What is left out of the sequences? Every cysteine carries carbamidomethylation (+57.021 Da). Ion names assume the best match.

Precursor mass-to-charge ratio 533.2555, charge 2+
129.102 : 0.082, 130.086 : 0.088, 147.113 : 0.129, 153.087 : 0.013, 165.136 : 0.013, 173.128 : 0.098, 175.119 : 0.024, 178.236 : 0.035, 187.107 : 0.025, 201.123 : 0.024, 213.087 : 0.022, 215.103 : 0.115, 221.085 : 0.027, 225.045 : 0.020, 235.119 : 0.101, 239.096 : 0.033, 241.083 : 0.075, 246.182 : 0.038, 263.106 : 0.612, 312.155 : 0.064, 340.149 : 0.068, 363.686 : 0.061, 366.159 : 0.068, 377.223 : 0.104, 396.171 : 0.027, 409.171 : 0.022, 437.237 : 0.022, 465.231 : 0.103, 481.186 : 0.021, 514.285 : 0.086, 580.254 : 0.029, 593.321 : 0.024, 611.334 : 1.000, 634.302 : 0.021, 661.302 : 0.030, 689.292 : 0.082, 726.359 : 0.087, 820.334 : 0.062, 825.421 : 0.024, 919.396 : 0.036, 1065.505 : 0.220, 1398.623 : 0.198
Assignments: [(147.113, "y1"), (246.182, "y2"), (377.223, "y3"), (514.285, "y4"), (611.334, "y5"), (726.359, "y6"), (363.686, "y6++"), (825.421, "y7"), (241.083, "b2"), (340.149, "b3"), (689.292, "b6"), (820.334, "b7"), (919.396, "b8"), (129.102, "y1-H2O"), (130.086, "y1-NH3"), (213.087, "a2"), (312.155, "a3"), (1065.505, "precursor"), (187.107, "VD-CO internal"), (215.103, "VD internal"), (235.119, "PH internal"), (366.159, "PHM internal"), (465.231, "PHMV internal"), (481.186, "DPHM internal")]
What it could be:
1. [-17.0265]-QEVDPHMVK: firm
Modifications: cyclisation to pyroglutamate on the N-terminus
Chemical formula: C46H72N12O15S
Monoisotopic mass: 1064.4961 Da
Precursor error: +0.3 ppm
Bonds covered: 7 of 8
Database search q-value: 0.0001
Measured neutral mass: 1064.496 Da

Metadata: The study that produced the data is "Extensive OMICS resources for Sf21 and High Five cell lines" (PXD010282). The study covers Spodoptera frugiperda and Trichoplusia ni. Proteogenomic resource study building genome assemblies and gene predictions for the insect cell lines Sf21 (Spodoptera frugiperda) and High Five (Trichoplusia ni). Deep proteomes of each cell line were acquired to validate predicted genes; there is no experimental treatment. Recorded for this sample: strain: High Five; material: cells; extract: tryptic peptides, high pH reversed-phase prefractionated; method: MaxQuant Andromeda peak list, HCD FTMS. The proteins were cleaved with trypsin. Processing: isotope clusters collapsed and converted to charge 1; other peaks left as measured.